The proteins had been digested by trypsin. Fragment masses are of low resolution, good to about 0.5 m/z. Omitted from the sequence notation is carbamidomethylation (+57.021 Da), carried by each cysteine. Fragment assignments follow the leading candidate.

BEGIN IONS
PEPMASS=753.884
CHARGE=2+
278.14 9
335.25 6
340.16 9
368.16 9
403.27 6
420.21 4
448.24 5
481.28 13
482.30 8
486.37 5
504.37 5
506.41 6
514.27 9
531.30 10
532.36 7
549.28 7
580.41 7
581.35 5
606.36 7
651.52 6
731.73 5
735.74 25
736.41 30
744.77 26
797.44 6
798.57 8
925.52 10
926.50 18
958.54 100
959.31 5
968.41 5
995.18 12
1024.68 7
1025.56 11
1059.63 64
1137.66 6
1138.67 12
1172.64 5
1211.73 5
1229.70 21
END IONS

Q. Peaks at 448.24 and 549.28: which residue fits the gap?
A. Subtraction gives 101.04, which matches the residue mass of threonine (T) (101.05).

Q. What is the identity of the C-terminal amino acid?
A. Lysine, i.e. K.

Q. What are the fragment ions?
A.
m/z 506.41: y_4
m/z 958.54: y_8
m/z 1059.63: y_9 +T
m/z 1172.64: y_10 +L
m/z 1229.70: y_11 +G
m/z 335.25: b_3 +YNG
m/z 448.24: b_4 +L
m/z 549.28: b_5 +T
m/z 606.36: y_11-H2O^2
m/z 531.30: b_5-H2O
m/z 420.21: a_4
m/z 278.14: y_2 or b_2
m/z 744.77: parent-H2O^2

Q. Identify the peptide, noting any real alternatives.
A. YNGLTPNQIIDMK
Reliability: confident

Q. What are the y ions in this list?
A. y4, y8, y9, y10 and y11.